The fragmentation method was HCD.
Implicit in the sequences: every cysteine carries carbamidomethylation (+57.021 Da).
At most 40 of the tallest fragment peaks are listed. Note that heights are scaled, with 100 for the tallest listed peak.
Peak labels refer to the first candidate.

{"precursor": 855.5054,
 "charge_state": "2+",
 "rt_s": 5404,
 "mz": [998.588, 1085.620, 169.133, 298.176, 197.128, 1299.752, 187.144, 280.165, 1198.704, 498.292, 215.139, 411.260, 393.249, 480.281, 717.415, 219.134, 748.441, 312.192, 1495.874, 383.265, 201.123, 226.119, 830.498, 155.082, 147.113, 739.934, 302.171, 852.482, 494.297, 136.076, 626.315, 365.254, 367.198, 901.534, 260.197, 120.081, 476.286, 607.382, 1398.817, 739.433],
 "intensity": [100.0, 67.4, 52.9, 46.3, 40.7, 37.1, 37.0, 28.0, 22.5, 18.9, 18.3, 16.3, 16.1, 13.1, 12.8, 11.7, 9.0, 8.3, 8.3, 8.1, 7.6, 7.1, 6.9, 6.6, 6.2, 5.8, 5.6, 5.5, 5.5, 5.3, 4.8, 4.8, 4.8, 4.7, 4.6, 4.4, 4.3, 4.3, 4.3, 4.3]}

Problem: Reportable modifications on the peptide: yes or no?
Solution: Nope.

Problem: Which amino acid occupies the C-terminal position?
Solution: Lysine (K)

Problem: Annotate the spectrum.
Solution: 998.588 is y9; 1085.620 is y10; 298.176 is internal PVT; 197.128 is b2-H2O; 1299.752 is y12; 187.144 is a2; 280.165 is internal PVT-H2O; 1198.704 is y11; 498.292 is internal PVTLS; 215.139 is b2; 411.260 is b4; 393.249 is b4-H2O; 717.415 is y6; 748.441 is y14²⁺; 312.192 is b3; 1495.874 is y14; 383.265 is a4; 201.123 is internal VT; 830.498 is y7; 147.113 is y1; 739.934 is y14-H2O²⁺ 13C; 302.171 is internal TLS; 494.297 is b5-H2O; 626.315 is internal PALSQE; 901.534 is y8; 260.197 is y2; 607.382 is b6-H2O; 1398.817 is y13; 739.433 is y14-H2O²⁺

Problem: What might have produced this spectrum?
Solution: TLPVTLSPALSQELLK
Est. probability: 99%

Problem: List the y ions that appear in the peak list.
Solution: y1, y2, y6, y7, y8, y9, y10, y11, y12, y13 and y14.

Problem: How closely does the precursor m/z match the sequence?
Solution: Theory gives m/z 855.5060; the error is then -0.7 ppm.

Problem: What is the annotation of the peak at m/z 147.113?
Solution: The ion at m/z 147.113 is y1, corresponding to the last residue (K), charge 1+.